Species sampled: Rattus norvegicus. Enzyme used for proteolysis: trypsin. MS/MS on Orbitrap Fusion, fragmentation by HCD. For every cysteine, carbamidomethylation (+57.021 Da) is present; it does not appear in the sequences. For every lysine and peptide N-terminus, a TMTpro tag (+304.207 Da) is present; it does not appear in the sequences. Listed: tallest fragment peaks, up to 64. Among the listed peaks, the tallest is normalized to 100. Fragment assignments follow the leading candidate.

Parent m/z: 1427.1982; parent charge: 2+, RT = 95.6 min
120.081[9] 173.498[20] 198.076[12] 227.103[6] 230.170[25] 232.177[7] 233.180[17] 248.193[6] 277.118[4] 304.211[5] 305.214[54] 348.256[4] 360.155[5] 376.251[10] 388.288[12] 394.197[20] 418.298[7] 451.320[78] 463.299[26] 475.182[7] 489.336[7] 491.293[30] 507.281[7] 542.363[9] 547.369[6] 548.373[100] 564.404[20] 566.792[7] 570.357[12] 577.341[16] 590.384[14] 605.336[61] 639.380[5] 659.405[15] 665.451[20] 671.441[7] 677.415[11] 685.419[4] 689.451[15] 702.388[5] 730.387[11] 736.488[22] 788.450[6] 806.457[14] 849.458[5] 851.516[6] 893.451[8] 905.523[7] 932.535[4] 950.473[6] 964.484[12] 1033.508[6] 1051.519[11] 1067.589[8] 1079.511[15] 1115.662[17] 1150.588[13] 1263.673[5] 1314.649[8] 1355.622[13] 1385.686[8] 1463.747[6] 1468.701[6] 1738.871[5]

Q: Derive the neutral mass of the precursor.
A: With 1.00728 as the proton mass, (m/z − 1.00728) × 2 = 2852.382 Da.

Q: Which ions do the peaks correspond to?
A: {"451.320": "y_1 +K", "564.404": "y_2 +I", "665.451": "y_3 +T", "736.488": "y_4 +A", "851.516": "y_5 +D", "1067.589": "y_7 +SE", "1314.649": "y_9 +SC", "1385.686": "y_10 +A", "491.293": "b_1 +W", "605.336": "b_2 +N", "702.388": "b_3 +P", "849.458": "b_4 +F", "964.484": "b_5 +D", "1079.511": "b_6 +D", "1355.622": "b_8 +FE", "1468.701": "b_9 +I", "463.299": "a_1", "577.341": "a_2", "1051.519": "a_6", "277.118": "internal FE", "360.155": "internal PFD", "475.182": "internal PFDD", "120.081": "immonium F", "305.214": "tag ion"}

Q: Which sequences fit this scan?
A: WNPFDDFEIASCSEDATIK (prob. 99%)

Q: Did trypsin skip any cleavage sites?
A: No missed sites.

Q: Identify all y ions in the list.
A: y1, y2, y3, y4, y5, y7, y9 and y10.

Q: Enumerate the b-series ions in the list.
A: b1, b2, b3, b4, b5, b6, b8 and b9.